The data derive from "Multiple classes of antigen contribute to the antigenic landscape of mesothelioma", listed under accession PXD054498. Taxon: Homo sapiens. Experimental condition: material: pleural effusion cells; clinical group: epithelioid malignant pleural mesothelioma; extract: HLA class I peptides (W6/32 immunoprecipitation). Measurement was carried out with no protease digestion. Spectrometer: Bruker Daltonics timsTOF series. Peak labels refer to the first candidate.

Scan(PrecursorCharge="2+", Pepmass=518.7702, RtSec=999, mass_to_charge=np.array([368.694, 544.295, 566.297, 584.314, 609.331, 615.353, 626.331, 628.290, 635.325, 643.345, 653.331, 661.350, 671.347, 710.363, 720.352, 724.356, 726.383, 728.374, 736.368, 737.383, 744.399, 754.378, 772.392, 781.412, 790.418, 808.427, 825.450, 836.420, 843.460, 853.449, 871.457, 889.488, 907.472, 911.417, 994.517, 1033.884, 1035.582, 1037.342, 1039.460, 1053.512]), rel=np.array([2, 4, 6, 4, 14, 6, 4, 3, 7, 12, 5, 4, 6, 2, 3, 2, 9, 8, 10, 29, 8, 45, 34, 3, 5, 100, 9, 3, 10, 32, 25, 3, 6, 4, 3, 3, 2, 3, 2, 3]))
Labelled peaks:
609.331: y5
737.383: y6 +Q
808.427: y7 +A
584.314: b5
671.347: b6 +S
772.392: b7 +T
871.457: b8 +V
720.352: y6-NH3
790.418: y7-H2O
889.488: y8-H2O
566.297: b5-H2O
653.331: b6-H2O
754.378: b7-H2O
853.449: b8-H2O
643.345: a6
744.399: a7
843.460: a8
Leading candidate: EVAQRSTVF (prob. 99%)
Calculated monoisotopic mass: 1035.5349 Da | Intensity explained: 77% | Backbone bonds with an ion: 7 of 8 | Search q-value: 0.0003 | Species: Homo sapiens | Precursor neutral mass: 1035.526 Da